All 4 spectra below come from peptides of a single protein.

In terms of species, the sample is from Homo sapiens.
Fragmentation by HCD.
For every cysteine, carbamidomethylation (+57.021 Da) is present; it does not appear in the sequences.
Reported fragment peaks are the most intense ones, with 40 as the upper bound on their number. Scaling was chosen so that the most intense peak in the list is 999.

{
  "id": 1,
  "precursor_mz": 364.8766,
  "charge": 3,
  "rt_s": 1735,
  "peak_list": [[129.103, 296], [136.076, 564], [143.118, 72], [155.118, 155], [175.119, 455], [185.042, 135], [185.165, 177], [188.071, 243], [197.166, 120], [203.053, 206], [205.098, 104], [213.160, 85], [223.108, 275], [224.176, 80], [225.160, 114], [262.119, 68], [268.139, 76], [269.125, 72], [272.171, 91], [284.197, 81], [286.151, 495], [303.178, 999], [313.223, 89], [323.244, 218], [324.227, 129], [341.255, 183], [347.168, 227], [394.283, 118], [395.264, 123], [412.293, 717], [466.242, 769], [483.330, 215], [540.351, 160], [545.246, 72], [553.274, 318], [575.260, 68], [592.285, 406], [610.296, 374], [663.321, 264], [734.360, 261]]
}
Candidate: KLVAAGSYQR (high)
Ion assignments: 136.076 [imm(Y)] | 175.119 [y1] | 185.165 [internal LV-CO] | 213.160 [internal LV] | 224.176 [b2-H2O] | 225.160 [b2-NH3] | 268.139 [y4-H2O(2+)] | 284.197 [internal LVA] | 286.151 [y2-NH3] | 303.178 [y2] | 323.244 [b3-H2O] | 324.227 [b3-NH3] | 341.255 [b3] | 394.283 [b4-H2O] | 395.264 [b4-NH3] | 412.293 [b4] | 466.242 [y3] | 483.330 [b5] | 540.351 [b6] | 553.274 [y4] | 592.285 [y5-H2O] | 610.296 [y5] | 663.321 [y6-H2O] | 734.360 [y7-H2O]

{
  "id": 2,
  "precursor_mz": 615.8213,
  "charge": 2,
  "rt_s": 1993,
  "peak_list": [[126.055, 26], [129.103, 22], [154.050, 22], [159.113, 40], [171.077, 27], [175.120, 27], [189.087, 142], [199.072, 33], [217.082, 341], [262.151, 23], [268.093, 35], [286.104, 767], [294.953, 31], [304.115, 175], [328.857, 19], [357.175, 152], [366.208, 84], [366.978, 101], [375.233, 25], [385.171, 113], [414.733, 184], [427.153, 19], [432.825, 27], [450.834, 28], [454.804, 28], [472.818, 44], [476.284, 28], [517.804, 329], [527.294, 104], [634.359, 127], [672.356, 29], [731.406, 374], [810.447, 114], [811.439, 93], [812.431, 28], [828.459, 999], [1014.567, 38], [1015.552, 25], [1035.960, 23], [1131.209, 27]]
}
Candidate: SESVPPGTTISR (high)
Ion assignments: 175.120 [y1] | 189.087 [a2] | 199.072 [b2-H2O] | 217.082 [b2] | 262.151 [y2] | 286.104 [b3-H2O] | 304.115 [b3] | 357.175 [internal PGTT] | 366.208 [y7(2+)] | 375.233 [y3] | 385.171 [b4-H2O] | 414.733 [y8(2+)] | 476.284 [y4] | 634.359 [y6] | 731.406 [y7] | 810.447 [y8-H2O] | 811.439 [y8-NH3] | 828.459 [y8] | 1014.567 [y10]

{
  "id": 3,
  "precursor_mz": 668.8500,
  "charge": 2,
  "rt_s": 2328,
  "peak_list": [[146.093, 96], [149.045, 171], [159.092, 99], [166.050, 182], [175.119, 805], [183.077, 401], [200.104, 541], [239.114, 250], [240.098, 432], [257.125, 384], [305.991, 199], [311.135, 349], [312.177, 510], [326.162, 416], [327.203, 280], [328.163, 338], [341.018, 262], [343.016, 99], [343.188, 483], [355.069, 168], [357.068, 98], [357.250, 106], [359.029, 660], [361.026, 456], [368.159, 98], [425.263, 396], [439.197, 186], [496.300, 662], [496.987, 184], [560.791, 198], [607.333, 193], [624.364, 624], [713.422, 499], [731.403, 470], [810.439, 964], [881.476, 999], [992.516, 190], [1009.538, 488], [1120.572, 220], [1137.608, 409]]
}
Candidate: AQQQAWQALHR (high)
Ion assignments: 159.092 [imm(W)] | 175.119 [y1] | 183.077 [b2-NH3] | 200.104 [b2] | 257.125 [internal QQ] | 311.135 [b3-NH3] | 312.177 [y2] | 328.163 [b3] | 425.263 [y3] | 439.197 [b4-NH3] | 496.300 [y4] | 560.791 [y9-NH3(2+)] | 607.333 [y5-NH3] | 624.364 [y5] | 810.439 [y6] | 881.476 [y7] | 992.516 [y8-NH3] | 1009.538 [y8] | 1120.572 [y9-NH3]

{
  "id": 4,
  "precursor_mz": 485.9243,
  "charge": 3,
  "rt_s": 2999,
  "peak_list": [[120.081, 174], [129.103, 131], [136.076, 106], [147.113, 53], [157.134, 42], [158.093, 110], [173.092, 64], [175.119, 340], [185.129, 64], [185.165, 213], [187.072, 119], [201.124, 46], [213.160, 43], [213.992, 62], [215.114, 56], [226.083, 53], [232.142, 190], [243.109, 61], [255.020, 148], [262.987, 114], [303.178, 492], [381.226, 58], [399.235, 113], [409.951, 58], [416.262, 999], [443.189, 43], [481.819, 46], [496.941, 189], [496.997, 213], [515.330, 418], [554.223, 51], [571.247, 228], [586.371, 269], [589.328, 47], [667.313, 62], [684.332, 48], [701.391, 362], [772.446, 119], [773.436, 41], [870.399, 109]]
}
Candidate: AENQQLADAVLAGR (high)
Ion assignments: 157.134 [internal LA-CO] | 158.093 [y1-NH3] | 173.092 [a2] | 175.119 [y1] | 185.129 [internal LA] | 185.165 [internal VL-CO] | 187.072 [internal AD] | 213.160 [internal VL] | 215.114 [y2-NH3] | 232.142 [y2] | 243.109 [internal NQ] | 303.178 [y3] | 399.235 [y4-NH3] | 416.262 [y4] | 443.189 [b4] | 515.330 [y5] | 554.223 [b5-NH3] | 571.247 [b5] | 586.371 [y6] | 684.332 [b6] | 701.391 [y7] | 870.399 [b8]

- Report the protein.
  Polyamine-modulated factor 1 (PMF1, Q6P1K2).

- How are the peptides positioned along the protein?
  SESVPPGTTISR (23-34), KLVAAGSYQR (48-57), AENQQLADAVLAGR (157-170), AQQQAWQALHR (182-192).

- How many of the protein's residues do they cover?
  Residues covered: 47; residues in the protein: 205; coverage: 23%.